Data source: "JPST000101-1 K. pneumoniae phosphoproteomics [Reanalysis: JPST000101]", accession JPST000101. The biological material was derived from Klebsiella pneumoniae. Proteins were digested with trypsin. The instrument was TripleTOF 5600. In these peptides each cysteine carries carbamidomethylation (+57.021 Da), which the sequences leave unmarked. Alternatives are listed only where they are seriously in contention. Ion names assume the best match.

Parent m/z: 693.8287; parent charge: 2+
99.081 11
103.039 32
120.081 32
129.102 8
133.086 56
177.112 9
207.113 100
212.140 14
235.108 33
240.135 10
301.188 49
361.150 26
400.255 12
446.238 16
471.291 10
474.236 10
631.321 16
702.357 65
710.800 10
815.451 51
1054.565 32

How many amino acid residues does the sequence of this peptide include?
13 amino acid residues.

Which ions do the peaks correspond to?
301.188 is y3 +GPK; 400.255 is y4 +V; 471.291 is y5 +A; 631.321 is y6 +C; 702.357 is y7 +A; 815.451 is y8 +I; 235.108 is b2 +SF; 129.102 is y1-H2O; 1054.565 is y11-H3PO4; 361.150 is b4-H3PO4; 474.236 is b5-H3PO4; 207.113 is a2; 120.081 is Imm-F

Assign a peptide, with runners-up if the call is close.
SFGS[Phospho]IIACAVGPK - 98%

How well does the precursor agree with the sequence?
Calc. m/z 693.8280, error +1.0 ppm.